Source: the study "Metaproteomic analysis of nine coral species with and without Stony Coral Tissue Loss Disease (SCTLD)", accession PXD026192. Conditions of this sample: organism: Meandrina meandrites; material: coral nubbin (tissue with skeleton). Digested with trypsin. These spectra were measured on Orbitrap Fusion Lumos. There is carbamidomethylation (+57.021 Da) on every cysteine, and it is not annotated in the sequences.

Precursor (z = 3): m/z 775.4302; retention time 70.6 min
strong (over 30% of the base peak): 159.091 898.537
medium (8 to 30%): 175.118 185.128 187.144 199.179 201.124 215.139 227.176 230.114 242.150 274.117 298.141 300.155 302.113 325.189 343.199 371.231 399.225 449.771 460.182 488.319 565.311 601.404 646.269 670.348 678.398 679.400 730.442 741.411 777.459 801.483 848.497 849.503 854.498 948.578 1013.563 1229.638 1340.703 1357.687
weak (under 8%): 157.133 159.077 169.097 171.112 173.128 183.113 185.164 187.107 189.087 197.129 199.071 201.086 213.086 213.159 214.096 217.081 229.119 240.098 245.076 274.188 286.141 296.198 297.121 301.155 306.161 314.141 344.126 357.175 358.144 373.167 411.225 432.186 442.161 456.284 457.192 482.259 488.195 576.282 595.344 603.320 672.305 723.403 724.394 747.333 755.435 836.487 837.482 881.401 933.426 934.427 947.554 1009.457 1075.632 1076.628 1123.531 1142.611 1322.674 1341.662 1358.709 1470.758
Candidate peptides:
1. IADVLTQLLQSEDPAELTIVR (0.99)
Modifications: none; Mass error: +2.3 ppm; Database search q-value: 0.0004; Precursor neutral mass: 2323.269 Da
Peak annotations: 157.133 -> a2+ | 169.097 -> internal PA | 175.118 -> y1+ | 185.128 -> b2+ | 185.164 -> internal VL-CO | 187.144 -> internal LT-CO | 189.087 -> internal SE-CO | 197.129 -> internal LT-H2O | 199.071 -> internal SE-H2O | 199.179 -> internal LL-CO | 201.086 -> internal AE | 213.086 -> internal DP | 213.159 -> internal VL | 215.139 -> internal LT | 217.081 -> internal SE | 227.176 -> internal LL | 230.114 -> internal TQ | 242.150 -> internal QL | 245.076 -> internal ED | 274.188 -> y2+ | 286.141 -> internal ADV | 298.141 -> internal PAE | 300.155 -> b3+ | 325.189 -> internal LTQ-H2O | 343.199 -> internal LTQ | 371.231 -> a4+ | 399.225 -> b4+ | 411.225 -> internal PAEL | 449.771 -> y8++ | 456.284 -> internal LTQL | 488.319 -> y4+ | 595.344 -> b6-H2O+ | 601.404 -> y5+ | 670.348 -> y12-H2O++ | 723.403 -> b7-H2O+ | 724.394 -> b7-NH3+ | 730.442 -> y6+ | 741.411 -> b7+ | 801.483 -> y7+ | 836.487 -> b8-H2O+ | 854.498 -> b8+ | 898.537 -> y8+ | 1013.563 -> y9+ | 1142.611 -> y10+ | 1229.638 -> y11+ | 1357.687 -> y12+
Likely interfering peptide: QGQYVPMEIAEQVAVIYAGVR (3+), giving 565.311 -> y5+ | 777.459 -> y7+ | 848.497 -> y8+ | 1075.632 -> y10+